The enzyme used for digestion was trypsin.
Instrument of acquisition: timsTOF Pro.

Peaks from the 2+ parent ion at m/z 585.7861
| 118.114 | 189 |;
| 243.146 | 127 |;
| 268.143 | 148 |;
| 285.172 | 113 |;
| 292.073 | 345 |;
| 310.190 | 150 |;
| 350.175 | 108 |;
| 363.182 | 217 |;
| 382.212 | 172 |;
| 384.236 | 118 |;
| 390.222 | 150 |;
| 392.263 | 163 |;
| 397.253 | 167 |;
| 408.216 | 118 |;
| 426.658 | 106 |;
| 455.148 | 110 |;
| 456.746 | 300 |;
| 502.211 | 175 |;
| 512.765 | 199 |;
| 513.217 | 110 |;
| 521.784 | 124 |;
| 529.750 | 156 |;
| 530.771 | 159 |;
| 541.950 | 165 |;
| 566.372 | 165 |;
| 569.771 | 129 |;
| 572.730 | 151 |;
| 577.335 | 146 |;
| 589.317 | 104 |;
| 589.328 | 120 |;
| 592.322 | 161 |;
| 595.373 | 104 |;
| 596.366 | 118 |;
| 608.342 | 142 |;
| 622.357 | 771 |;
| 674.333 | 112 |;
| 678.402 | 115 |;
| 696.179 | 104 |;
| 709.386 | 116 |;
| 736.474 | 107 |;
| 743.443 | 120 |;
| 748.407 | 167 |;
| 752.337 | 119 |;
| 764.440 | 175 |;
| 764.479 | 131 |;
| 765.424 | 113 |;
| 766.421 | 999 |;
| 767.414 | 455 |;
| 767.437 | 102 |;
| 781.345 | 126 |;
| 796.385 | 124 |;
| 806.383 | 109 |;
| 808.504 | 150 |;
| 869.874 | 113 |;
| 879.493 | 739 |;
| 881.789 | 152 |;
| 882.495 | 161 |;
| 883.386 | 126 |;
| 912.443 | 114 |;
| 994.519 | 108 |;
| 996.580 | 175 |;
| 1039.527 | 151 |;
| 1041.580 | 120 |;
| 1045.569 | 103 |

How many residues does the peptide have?
It contains 10 residues.

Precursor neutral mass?
That works out to 1169.558 Da: (m/z − 1.00728) × 2.

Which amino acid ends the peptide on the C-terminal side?
Residue: lysine (K).

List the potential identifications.
MC[Carbamidomethyl]LGSPQHLK, probability 0.99

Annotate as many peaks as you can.
ion	m/z
b2	292.073
y3	397.253
y5	622.357
y6	709.386
y7-H2O	748.407
y7	766.421
y8	879.493
y9	1039.527

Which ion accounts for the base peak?
Ion: y7. m/z: 766.421. Corresponds to the last 7 residues (GSPQHLK), charge 1+.

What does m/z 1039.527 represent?
m/z 1039.527, ion y9, the last 9 residues (CLGSPQHLK), charge 1+.

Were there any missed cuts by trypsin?
None present.

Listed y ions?
y3, y5, y6, y7, y8 and y9.